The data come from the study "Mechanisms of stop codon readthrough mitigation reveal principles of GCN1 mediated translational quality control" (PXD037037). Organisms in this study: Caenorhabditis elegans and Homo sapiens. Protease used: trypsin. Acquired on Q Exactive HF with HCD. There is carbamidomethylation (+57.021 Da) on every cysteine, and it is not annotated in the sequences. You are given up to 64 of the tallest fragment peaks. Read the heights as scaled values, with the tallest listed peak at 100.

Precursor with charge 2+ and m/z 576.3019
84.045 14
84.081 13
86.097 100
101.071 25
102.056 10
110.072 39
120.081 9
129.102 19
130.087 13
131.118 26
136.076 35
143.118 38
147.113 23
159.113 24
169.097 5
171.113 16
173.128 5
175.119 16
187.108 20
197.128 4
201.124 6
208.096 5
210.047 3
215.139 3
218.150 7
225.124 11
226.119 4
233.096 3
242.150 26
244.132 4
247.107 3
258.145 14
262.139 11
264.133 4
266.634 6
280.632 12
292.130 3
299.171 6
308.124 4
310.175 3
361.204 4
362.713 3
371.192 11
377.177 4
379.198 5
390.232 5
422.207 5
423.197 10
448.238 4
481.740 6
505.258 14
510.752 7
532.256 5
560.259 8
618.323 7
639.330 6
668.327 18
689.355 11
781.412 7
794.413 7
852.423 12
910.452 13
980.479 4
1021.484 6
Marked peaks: [(84.045, "imm(E-H2O)"), (84.081, "imm(K-NH3)"), (86.097, "imm(L/I)"), (101.071, "imm(Q)"), (102.056, "imm(E)"), (129.102, "y1-H2O"), (130.087, "y1-NH3"), (136.076, "imm(Y)"), (147.113, "y1"), (225.124, "b2-NH3"), (242.150, "b2"), (244.132, "y2-H2O"), (262.139, "y2"), (308.124, "int(YGS)"), (361.204, "y3"), (371.192, "b3"), (448.238, "y4"), (505.258, "y5"), (510.752, "y9-H2O 2+"), (668.327, "y6"), (781.412, "y7"), (910.452, "y8"), (1021.484, "y9-NH3")]
Match: LQEIYGSVDK (99%)
PTMs: none
Theoretical neutral mass: 1150.5870 Da
Precursor mass error: +1.9 ppm
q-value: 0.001
Protein: peroxidase (skpo-3, H2KZ53)
Protein positions: 890-899
Organism: Caenorhabditis elegans
Measured neutral mass: 1150.589 Da
Residues the ladder does not order: L1-Q2